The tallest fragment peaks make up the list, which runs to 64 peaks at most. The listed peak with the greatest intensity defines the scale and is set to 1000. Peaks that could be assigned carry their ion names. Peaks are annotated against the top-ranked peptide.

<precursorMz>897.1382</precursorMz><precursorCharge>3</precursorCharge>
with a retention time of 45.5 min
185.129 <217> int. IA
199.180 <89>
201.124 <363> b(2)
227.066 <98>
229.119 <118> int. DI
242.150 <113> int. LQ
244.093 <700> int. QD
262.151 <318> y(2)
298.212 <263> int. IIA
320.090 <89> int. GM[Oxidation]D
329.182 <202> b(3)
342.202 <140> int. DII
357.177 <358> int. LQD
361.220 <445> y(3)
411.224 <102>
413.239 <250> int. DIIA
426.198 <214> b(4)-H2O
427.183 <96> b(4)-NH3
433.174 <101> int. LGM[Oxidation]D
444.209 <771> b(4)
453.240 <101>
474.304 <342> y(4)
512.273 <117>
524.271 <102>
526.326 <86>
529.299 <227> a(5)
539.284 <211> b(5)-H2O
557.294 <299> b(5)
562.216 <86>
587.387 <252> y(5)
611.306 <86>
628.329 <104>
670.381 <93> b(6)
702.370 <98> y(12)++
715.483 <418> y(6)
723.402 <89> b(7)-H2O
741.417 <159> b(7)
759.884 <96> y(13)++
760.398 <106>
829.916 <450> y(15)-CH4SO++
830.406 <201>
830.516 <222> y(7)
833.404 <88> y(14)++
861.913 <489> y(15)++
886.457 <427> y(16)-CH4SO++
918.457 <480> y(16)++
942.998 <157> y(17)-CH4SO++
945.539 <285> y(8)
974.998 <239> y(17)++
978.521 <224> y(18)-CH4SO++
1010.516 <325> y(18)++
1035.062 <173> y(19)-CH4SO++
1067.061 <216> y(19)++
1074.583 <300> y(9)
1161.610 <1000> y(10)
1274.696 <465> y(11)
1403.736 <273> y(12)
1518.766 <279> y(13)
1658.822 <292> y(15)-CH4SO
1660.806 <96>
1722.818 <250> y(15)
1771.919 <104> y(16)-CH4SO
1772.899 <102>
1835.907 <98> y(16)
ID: SLQDIIAILGM[Oxidation]DELSEDDKLIVSR
Confidence: secure
Formula: C115H197N29O42S
Monoisotopic mass: 2688.3892 Da
Share of listed intensity explained: 90%
Precursor neutral mass: 2688.393 Da
Order not fixed by the main ion series: S1-L2, S23-R24

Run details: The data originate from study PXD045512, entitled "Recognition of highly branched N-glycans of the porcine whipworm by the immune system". Organism: Trichuris suis. Protease used: trypsin. Instrument: Q Exactive.